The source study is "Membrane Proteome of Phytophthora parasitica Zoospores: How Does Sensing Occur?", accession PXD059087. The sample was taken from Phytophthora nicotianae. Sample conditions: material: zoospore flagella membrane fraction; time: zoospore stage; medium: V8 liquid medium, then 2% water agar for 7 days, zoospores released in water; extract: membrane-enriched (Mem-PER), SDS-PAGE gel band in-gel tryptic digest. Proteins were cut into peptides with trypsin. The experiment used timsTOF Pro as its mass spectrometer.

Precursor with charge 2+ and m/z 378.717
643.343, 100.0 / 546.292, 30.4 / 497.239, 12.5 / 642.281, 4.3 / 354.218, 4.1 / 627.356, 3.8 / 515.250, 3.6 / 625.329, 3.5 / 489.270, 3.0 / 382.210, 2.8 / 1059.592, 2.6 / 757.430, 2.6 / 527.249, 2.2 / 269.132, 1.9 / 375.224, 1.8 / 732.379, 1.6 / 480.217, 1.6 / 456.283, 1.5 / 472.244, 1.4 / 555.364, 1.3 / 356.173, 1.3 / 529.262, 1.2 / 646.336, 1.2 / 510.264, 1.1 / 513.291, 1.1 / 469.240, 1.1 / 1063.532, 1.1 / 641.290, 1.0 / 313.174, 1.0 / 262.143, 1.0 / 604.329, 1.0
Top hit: LPGNLDK
Posterior probability: 99%
Modifications: none; Monoisotopic mass: 755.4178 Da; Explained intensity: 82%; Cleavages seen: 5 of 6; Observed mass: 755.419 Da; Order not shown by the fragments: D6-K7
Fragment assignments:
643.343, 100.0 <y6> / 546.292, 30.4 <y5> / 497.239, 12.5 <int PGNLD> / 642.281, 4.3 <?> / 354.218, 4.1 <a4> / 627.356, 3.8 <?> / 515.250, 3.6 <?> / 625.329, 3.5 <y6-18> / 489.270, 3.0 <y4> / 382.210, 2.8 <b4> / 1059.592, 2.6 <?> / 757.430, 2.6 <?> / 527.249, 2.2 <?> / 269.132, 1.9 <?> / 375.224, 1.8 <y3> / 732.379, 1.6 <?> / 480.217, 1.6 <?> / 456.283, 1.5 <?> / 472.244, 1.4 <y4-17> / 555.364, 1.3 <?> / 356.173, 1.3 <?> / 529.262, 1.2 <y5-17> / 646.336, 1.2 <?> / 510.264, 1.1 <?> / 513.291, 1.1 <?> / 469.240, 1.1 <?> / 1063.532, 1.1 <?> / 641.290, 1.0 <?> / 313.174, 1.0 <y6-18^2> / 262.143, 1.0 <y2> / 604.329, 1.0 <?>